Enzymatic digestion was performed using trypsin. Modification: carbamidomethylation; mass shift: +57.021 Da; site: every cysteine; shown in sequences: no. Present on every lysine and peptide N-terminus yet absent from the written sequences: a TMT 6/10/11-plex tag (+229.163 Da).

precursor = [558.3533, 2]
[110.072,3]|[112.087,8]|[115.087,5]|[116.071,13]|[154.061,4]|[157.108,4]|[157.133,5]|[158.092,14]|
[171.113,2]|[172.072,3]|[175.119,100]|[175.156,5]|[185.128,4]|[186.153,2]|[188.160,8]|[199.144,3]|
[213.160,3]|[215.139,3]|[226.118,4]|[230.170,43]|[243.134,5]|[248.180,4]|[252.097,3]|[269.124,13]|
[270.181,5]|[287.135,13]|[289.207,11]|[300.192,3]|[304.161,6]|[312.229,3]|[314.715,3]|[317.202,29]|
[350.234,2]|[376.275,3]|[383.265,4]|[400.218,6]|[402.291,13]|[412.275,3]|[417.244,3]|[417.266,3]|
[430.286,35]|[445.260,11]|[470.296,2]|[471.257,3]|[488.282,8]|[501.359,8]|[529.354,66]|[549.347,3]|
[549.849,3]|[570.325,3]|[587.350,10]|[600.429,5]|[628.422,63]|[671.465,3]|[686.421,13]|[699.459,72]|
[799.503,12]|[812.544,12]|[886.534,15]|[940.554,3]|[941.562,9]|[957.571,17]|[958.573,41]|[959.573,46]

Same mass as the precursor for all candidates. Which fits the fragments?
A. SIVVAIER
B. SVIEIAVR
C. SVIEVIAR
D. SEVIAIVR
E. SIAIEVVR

A fits best.

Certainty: firm
Ion assignments:
* 175.119 = y1
* 304.161 = y2
* 417.244 = y3
* 488.282 = y4
* 587.350 = y5
* 686.421 = y6
* 799.503 = y7
* 317.202 = b1
* 430.286 = b2
* 529.354 = b3
* 628.422 = b4
* 699.459 = b5
* 812.544 = b6
* 157.108 = y1-H2O
* 158.092 = y1-NH3
* 287.135 = y2-NH3
* 400.218 = y3-NH3
* 471.257 = y4-NH3
* 570.325 = y5-NH3
* 412.275 = b2-H2O
* 289.207 = a1
* 402.291 = a2
* 501.359 = a3
* 600.429 = a4
* 671.465 = a5
* 549.347 = p-H2O++
* 157.133 = internal-AI-CO
* 171.113 = internal-VA
* 185.128 = internal-AI
* 199.144 = internal-VV
* 213.160 = internal-IV
* 215.139 = internal-IE-CO
* 243.134 = internal-IE
* 270.181 = internal-VVA
* 312.229 = internal-IVV
* 383.265 = internal-IVVA
* 112.087 = imm. R-NH3
* 230.170 = whole tag
* 549.849 = p-H2O++ M+1